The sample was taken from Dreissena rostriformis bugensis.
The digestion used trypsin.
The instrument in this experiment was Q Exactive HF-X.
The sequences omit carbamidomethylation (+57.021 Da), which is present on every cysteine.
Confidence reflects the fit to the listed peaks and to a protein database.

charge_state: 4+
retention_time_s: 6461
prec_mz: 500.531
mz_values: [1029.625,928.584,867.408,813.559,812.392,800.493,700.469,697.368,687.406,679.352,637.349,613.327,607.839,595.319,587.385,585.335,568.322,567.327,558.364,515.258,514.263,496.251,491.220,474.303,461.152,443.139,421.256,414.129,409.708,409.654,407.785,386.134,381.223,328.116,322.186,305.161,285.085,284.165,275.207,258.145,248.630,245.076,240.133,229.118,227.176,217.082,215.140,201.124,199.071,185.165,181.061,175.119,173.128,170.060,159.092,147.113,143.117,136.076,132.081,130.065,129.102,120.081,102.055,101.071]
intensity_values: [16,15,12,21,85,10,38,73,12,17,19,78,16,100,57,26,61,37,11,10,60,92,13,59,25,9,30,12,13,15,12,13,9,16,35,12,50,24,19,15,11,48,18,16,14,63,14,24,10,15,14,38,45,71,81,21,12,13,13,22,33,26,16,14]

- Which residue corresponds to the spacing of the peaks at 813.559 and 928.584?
  A gap of 115.025 fits aspartate (D), residue mass 115.027.

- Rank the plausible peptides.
  * EIRDVIDETDLLLAQKK [very high, 99%]

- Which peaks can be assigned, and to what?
  - imm. Q, 101.071
- a1, 102.055
- y1-H2O, 129.102
- y1, 147.113
- a2, 215.140
- b4-H2O++, 248.630
- y2, 275.207
- b3-H2O, 381.223
- internal DETD, 461.152
- y4, 474.303
- b4-H2O, 496.251
- b4, 514.263
- a5, 585.335
- y5, 587.385
- b5-H2O, 595.319
- b5, 613.327
- y11++, 637.349
- y6, 700.469
- y7, 813.559
- y8, 928.584
- y9, 1029.625